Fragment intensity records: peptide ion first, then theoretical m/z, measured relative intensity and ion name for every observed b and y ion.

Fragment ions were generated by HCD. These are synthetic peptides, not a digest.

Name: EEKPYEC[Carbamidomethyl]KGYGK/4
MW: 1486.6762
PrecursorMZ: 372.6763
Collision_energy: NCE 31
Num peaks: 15
147.113 31 y1
204.134 69 y2
276.661 5 y5(2+)
356.676 67 y6(2+)
367.198 26 y3
367.839 10 y9(3+)
387.187 5 b3
410.538 3 y10(3+)
421.197 10 y7(2+)
424.219 100 y4
502.729 23 y8(2+)
551.255 44 y9(2+)
712.345 28 y6
841.387 21 y7
1004.451 10 y8

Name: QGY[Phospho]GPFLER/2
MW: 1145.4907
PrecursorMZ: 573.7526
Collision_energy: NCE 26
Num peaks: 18
175.119 27 y1
186.087 6 b2
304.162 79 y2
331.187 14 y5(2+)
359.698 3 y6(2+)
417.246 100 y3
429.117 5 b3
481.213 8 y7(2+)
486.138 2 b4
509.723 5 y8(2+)
564.314 19 y4
661.367 43 y5
718.388 58 y6
730.260 1 b6
843.344 1 b7
961.418 14 y7
972.386 1 b8
1018.439 11 y8

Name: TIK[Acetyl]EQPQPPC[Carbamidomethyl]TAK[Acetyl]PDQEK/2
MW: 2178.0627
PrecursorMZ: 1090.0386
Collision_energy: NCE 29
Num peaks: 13
385.245 38 b3
514.287 17 b4
519.241 4 y4
616.294 69 y5
642.346 22 b5
656.814 24 y11(2+)
697.343 24 b12(2+)
786.399 19 y6
867.457 4 b7
1118.515 3 y9
1215.567 10 y10
1312.620 100 y11
1537.732 37 y13

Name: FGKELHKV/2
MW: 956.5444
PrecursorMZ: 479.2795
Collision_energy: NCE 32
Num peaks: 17
118.086 3 y1
205.097 14 b2
246.181 60 y2
333.192 7 b3
356.692 4 b6(2+)
377.235 26 y6(2+)
383.240 29 y3
405.745 55 y7(2+)
420.740 100 b7(2+)
462.235 19 b4
496.324 17 y4
575.319 12 b5
625.367 31 y5
712.378 49 b6
753.462 16 y6
810.483 43 y7
840.473 3 b7